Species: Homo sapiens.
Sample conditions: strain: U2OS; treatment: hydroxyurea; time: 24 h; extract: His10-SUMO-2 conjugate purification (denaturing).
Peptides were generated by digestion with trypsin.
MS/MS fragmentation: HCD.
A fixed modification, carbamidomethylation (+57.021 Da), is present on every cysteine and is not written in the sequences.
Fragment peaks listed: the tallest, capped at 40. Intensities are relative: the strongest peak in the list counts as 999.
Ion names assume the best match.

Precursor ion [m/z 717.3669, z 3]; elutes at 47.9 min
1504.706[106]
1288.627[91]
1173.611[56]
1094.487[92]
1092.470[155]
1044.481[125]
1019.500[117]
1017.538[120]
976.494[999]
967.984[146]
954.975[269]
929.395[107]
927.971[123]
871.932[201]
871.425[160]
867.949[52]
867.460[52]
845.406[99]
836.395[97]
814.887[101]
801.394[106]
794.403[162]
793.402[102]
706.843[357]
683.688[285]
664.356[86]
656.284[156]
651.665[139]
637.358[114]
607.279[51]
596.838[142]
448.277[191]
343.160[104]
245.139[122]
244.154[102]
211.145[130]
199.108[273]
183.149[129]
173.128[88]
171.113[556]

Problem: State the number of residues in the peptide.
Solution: A total of 18 residues.

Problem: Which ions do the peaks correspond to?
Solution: y4 448.28, y6 664.36, y7 801.39, y11++ 706.84, y13++ 814.89, y14++ 871.43, y15++ 927.97, y16++ 976.49, b2 199.11, b13++ 794.40, y16-NH3++ 967.98, a2 171.11, internal-PL-CO 183.15, internal-PL 211.15, internal-PPLITD 637.36, y14++ isotope 871.93

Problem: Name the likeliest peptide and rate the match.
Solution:
#1 TPPLITDYREYHTDTTVK - 0.99

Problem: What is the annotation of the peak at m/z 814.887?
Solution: The peak at m/z 814.887 is y13++: the last 13 residues (TDYREYHTDTTVK), charge 2+.

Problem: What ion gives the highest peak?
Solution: At m/z 976.494: y16++, corresponding to the last 16 residues (PLITDYREYHTDTTVK), charge 2+.